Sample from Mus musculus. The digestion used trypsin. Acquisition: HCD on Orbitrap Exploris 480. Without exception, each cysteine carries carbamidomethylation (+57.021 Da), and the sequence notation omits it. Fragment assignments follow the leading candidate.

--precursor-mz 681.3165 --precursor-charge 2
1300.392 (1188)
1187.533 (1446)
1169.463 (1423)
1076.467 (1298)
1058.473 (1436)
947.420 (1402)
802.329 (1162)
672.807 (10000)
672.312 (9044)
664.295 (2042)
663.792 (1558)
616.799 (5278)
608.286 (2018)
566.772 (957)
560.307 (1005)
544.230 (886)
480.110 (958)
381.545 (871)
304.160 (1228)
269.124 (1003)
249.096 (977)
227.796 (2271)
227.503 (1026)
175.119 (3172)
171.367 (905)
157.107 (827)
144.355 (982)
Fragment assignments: 175.12 (y1 +R); 304.16 (y2 +E); 560.31 (y4 +QK); 1076.47 (y8); 616.80 (y9²⁺ +R); 544.23 (b4); 802.33 (b6 +EE); 1058.47 (b8 +QK); 1187.53 (b9 +E); 157.11 (y1-H2O); 608.29 (y9-NH3²⁺); 269.12 (b2-NH3); 672.31 (precursor-H2O²⁺); 672.81 (precursor-NH3²⁺)
Best candidate: EREEEEQKER [very strong]
Formula: C53H88N18O24
Calculated monoisotopic mass: 1360.6219 Da
Intensity explained: 71%
Bonds covered: 6 of 9
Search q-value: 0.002
From protein: Apoptotic chromatin condensation inducer in the nucleus (Acin1, Q9JIX8)
Location: 1253-1262
Residues whose order the peaks leave open: Q7-K8